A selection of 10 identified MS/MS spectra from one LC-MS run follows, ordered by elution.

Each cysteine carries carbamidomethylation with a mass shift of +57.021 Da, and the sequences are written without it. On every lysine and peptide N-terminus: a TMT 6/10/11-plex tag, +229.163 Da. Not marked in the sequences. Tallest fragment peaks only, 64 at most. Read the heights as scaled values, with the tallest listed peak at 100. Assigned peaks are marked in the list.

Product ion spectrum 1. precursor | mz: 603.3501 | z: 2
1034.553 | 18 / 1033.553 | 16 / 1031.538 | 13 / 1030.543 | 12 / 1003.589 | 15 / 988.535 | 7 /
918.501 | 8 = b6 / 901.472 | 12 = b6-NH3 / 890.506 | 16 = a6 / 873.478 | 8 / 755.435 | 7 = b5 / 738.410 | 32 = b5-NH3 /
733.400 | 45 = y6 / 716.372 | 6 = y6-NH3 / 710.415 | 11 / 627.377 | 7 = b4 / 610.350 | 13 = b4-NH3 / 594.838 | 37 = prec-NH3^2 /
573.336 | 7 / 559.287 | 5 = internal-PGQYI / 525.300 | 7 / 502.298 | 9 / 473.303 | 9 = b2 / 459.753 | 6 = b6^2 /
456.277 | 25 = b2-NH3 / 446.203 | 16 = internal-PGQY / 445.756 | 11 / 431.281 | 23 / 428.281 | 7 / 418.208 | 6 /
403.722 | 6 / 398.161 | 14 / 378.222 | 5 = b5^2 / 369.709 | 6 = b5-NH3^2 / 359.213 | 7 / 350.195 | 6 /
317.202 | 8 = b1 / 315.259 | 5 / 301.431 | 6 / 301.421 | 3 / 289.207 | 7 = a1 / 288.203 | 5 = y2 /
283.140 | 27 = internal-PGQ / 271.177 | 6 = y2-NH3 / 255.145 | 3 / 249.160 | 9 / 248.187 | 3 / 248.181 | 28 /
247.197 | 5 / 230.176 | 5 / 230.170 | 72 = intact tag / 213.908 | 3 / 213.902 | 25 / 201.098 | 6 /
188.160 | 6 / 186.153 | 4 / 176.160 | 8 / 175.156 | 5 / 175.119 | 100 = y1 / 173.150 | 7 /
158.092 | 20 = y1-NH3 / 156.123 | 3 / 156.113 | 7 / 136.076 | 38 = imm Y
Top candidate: SRPGQYIR [secure]

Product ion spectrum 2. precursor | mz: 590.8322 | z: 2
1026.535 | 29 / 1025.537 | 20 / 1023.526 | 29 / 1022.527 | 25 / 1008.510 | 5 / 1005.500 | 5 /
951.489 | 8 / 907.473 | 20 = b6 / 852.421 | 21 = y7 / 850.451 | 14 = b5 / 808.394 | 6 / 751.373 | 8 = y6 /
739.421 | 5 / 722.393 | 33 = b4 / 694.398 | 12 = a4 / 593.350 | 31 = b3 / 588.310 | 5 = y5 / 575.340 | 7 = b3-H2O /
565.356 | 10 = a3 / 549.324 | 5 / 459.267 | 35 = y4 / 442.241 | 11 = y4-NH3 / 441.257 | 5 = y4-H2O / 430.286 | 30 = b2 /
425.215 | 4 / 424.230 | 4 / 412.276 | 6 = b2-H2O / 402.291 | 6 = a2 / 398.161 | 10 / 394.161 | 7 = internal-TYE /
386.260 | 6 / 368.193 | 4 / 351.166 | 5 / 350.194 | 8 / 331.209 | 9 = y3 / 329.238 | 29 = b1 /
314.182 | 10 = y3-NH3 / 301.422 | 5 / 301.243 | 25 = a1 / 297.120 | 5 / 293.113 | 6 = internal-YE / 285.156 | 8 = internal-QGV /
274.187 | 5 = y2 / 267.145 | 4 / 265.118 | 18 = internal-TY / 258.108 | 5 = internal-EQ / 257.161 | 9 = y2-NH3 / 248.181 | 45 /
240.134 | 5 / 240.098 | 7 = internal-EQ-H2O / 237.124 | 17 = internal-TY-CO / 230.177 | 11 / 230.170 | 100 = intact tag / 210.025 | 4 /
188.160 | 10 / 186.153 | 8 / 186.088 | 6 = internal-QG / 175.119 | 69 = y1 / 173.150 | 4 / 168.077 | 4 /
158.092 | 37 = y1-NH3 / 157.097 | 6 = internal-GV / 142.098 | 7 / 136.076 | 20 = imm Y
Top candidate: VTYEQGVR [secure]

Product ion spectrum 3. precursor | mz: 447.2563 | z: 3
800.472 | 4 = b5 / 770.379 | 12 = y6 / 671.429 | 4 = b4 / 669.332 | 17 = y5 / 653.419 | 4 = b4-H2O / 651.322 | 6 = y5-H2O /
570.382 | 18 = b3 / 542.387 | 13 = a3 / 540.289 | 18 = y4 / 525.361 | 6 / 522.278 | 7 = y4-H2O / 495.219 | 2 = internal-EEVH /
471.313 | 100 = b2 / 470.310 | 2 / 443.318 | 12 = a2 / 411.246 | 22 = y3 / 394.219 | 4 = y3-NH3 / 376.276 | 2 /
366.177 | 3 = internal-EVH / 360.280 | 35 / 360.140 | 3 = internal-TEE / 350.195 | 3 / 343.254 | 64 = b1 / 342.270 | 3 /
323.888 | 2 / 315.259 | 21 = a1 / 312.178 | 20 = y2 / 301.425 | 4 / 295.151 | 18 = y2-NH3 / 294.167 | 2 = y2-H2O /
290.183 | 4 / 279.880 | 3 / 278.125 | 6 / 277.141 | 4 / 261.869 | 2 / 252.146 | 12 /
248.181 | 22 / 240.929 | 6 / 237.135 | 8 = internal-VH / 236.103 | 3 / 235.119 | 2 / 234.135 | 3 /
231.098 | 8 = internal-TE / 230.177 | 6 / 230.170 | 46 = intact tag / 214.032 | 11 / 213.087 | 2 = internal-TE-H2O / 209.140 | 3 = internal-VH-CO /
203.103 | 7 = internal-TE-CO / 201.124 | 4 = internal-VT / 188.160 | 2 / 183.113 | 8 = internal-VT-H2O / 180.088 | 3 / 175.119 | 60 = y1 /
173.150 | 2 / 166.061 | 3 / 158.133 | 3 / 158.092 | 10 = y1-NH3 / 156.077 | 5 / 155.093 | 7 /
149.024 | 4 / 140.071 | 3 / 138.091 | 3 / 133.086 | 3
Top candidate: IQVTEEVHR [secure]

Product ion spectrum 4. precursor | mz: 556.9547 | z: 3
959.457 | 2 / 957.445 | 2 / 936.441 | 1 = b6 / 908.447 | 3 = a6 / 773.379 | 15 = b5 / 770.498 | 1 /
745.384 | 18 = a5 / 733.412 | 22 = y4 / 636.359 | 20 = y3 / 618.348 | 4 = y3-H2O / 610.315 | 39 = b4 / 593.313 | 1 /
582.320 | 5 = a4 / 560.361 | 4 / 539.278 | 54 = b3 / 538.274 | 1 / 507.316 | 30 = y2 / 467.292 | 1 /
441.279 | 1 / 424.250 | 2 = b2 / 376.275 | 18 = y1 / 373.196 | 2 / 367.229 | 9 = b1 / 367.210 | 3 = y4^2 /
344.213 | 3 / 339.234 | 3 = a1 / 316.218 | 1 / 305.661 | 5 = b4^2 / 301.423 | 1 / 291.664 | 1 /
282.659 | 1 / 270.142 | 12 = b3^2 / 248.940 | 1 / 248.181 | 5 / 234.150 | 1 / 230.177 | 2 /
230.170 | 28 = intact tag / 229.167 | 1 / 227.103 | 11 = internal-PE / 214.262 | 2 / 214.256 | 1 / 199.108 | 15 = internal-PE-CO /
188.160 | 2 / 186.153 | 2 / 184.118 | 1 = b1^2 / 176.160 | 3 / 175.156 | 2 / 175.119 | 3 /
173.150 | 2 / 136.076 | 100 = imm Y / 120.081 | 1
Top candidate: HGDAYYPEMK [secure]

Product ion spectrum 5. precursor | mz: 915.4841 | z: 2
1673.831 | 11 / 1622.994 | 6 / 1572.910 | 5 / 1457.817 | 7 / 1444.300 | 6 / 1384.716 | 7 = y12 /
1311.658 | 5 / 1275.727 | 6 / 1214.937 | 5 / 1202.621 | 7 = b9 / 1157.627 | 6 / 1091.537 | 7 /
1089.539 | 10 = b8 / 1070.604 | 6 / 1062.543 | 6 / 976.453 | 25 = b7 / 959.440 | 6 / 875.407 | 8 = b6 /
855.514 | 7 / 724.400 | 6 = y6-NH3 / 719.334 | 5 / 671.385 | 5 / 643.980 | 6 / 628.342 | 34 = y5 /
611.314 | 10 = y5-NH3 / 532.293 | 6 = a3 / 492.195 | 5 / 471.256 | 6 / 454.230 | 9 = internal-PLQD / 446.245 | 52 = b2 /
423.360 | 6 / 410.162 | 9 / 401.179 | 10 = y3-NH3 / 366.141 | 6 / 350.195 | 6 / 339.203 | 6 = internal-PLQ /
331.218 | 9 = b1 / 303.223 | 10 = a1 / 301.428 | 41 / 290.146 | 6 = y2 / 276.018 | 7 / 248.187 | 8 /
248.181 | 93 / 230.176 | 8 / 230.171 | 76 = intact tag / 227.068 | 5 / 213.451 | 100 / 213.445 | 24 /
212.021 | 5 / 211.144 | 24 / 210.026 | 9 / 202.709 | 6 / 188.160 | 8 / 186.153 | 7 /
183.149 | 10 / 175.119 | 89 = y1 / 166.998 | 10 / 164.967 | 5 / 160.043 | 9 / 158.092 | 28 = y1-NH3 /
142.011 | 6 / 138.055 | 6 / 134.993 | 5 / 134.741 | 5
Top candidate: TDNNSNTLLPLQDR [secure]

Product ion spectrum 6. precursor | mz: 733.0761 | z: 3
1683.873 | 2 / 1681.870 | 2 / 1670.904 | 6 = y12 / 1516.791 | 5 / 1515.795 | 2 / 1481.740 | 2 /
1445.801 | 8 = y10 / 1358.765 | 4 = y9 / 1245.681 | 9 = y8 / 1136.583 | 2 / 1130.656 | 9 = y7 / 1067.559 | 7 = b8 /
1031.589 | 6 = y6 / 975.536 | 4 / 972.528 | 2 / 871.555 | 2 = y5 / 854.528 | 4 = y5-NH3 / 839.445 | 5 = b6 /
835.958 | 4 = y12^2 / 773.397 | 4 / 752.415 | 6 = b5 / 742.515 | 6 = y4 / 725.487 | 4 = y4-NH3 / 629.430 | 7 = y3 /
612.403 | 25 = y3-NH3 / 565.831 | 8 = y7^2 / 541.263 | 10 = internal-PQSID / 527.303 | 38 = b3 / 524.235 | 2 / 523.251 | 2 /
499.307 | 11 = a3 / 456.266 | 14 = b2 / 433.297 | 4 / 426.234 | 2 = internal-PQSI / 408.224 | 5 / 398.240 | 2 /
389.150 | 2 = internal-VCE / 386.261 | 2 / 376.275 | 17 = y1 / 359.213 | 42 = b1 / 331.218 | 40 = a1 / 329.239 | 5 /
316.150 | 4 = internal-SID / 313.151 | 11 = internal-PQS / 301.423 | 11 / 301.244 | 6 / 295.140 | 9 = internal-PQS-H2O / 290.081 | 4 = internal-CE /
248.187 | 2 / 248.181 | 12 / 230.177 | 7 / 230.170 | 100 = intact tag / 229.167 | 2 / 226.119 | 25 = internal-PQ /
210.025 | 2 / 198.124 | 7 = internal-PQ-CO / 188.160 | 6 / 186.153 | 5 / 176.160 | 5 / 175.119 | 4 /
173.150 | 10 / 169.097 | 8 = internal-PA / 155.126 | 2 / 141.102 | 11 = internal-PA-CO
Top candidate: EPAPQSIDVCELPRK [secure]

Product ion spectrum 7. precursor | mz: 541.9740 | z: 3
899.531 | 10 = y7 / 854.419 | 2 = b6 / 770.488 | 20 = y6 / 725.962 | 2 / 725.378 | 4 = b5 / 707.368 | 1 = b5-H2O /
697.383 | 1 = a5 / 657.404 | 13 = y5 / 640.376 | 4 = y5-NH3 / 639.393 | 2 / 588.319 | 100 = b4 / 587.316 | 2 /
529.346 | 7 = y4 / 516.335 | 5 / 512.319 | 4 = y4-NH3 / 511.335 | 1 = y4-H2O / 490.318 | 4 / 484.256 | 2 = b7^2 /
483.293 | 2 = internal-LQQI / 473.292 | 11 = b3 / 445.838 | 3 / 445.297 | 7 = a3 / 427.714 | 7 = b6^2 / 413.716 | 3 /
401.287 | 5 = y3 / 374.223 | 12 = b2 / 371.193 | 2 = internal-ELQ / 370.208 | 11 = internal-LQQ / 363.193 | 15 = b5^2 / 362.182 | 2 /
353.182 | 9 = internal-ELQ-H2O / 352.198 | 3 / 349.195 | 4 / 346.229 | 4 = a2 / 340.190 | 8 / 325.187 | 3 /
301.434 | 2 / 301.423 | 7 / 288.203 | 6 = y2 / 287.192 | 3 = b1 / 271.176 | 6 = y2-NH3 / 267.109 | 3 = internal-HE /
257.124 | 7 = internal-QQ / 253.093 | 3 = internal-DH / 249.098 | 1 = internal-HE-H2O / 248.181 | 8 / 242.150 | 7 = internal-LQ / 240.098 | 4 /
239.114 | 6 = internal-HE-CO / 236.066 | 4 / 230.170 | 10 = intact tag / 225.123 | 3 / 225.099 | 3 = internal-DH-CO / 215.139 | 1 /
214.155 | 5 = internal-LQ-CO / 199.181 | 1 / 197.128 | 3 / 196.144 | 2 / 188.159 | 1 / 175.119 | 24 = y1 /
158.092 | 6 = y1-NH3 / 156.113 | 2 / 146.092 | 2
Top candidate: GSVDHELQQIIR [secure]

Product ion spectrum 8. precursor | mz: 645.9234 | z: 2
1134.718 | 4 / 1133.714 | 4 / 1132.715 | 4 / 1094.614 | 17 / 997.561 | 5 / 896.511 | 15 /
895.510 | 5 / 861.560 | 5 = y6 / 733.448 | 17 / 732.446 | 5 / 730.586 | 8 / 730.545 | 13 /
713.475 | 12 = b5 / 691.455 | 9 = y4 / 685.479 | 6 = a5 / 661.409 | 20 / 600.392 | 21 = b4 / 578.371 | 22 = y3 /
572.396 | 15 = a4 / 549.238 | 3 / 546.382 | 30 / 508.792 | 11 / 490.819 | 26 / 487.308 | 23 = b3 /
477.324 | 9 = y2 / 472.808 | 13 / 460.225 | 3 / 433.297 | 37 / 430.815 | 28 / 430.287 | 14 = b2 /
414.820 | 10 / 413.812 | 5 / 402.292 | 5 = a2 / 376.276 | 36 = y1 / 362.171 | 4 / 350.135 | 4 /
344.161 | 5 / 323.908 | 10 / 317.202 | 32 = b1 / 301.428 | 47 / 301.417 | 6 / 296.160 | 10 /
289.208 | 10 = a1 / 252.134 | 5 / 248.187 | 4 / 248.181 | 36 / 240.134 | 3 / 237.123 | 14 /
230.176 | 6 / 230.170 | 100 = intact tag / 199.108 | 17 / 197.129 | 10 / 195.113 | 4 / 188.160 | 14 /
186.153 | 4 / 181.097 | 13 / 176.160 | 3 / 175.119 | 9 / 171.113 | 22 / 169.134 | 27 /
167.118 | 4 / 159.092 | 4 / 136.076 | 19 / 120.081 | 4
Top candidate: SLGLLTTK [secure]

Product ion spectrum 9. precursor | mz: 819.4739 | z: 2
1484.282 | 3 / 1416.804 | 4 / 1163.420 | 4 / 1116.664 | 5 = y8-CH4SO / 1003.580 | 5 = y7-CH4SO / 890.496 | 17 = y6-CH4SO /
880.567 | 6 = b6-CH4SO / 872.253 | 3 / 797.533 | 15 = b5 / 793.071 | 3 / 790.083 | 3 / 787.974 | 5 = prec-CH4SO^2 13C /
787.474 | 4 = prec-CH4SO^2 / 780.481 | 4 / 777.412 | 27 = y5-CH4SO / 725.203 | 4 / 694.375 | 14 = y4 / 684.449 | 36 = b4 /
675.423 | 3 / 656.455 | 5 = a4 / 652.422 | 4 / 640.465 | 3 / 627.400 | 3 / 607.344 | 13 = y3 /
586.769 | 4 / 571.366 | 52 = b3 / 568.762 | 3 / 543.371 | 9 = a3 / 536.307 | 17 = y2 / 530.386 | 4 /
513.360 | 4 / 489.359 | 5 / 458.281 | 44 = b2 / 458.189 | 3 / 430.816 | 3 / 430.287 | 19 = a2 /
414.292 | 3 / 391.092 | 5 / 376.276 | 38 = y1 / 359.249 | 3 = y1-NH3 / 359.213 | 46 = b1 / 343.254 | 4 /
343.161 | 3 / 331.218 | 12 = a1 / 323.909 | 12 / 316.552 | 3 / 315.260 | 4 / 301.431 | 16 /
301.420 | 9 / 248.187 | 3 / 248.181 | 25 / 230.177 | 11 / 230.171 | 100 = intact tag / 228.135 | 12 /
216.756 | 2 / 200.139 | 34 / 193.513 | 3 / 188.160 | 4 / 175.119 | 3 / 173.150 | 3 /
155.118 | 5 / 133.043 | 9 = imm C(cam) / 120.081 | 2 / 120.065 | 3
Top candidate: EVLLLM[+15.9949]SACK [secure]

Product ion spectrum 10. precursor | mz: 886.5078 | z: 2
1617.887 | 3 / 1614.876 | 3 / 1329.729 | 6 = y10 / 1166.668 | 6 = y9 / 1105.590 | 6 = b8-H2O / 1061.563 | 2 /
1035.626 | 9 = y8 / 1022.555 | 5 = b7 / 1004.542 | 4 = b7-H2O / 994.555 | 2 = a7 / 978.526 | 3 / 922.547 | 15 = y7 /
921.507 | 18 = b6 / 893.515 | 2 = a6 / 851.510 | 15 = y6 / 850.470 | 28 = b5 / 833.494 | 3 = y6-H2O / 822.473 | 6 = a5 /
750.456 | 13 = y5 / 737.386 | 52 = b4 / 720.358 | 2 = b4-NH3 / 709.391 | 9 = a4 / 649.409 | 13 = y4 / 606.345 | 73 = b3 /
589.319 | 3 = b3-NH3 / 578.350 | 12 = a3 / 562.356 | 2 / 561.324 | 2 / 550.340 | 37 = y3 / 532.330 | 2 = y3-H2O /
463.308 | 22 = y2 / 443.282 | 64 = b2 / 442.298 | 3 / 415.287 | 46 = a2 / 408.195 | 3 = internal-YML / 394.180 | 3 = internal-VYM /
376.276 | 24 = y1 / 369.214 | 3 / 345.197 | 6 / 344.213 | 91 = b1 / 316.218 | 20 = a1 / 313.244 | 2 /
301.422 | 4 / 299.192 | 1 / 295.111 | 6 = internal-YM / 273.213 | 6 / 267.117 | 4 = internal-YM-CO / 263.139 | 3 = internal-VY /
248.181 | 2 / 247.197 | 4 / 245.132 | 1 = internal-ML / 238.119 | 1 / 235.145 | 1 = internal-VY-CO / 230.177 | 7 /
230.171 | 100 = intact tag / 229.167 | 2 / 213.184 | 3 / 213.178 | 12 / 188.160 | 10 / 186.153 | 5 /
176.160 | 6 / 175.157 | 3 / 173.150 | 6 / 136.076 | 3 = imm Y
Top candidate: NVYMLATTVSSK [secure]

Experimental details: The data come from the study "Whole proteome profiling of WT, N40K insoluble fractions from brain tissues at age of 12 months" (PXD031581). Species sampled: Mus musculus. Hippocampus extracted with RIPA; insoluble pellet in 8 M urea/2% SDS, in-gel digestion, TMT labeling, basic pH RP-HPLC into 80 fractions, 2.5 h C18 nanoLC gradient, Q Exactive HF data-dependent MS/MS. Recorded for this sample: run type: fraction series; material: hippocampus; time: 12 months of age; extract: RIPA-insoluble fraction (8 M urea, 2% SDS); tmt mix: wild type and N40K transgenic; fraction: 35. The proteins had been digested by trypsin. How were the spectra acquired? On Q Exactive HF, using HCD.